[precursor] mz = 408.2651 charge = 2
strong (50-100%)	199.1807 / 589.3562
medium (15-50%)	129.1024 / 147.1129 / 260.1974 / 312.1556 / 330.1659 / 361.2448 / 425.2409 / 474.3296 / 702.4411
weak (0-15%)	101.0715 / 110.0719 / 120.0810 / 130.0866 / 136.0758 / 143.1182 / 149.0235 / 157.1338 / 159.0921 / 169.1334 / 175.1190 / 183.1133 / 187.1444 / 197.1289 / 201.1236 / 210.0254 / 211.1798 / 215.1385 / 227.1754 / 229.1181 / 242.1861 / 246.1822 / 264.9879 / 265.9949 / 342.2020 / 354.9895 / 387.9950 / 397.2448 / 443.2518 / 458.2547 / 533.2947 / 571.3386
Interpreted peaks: 147.1129: y1; 260.1974: y2; 361.2448: y3; 474.3296: y4; 589.3562: y5; 702.4411: y6; 227.1754: b2; 342.2020: b3; 129.1024: y1-H2O; 130.0866: y1-NH3; 242.1861: y2-H2O; 199.1807: a2; 187.1444: internal IT-CO; 197.1289: internal IT-H2O; 201.1236: internal LD-CO; 215.1385: internal IT; 229.1181: internal LD; 312.1556: internal DIT-H2O; 330.1659: internal DIT; 443.2518: internal LDIT
Rank 1: LLDITIK
Confidence: possible, 60%
Could also be: LIDITLK [unlikely, 35%]
Leucine and isoleucine cannot be told apart here.
Neutral mass: 814.516 Da

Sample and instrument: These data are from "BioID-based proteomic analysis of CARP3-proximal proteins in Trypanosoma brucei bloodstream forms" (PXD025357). organism=Trypanosoma brucei. Conditions of this sample: material: cells; time: bloodstream form. Protein cleavage by trypsin. Instrument | Q Exactive. Peaks come from MaxQuant's processed lists, in which most multiply charged fragments are given as 1+.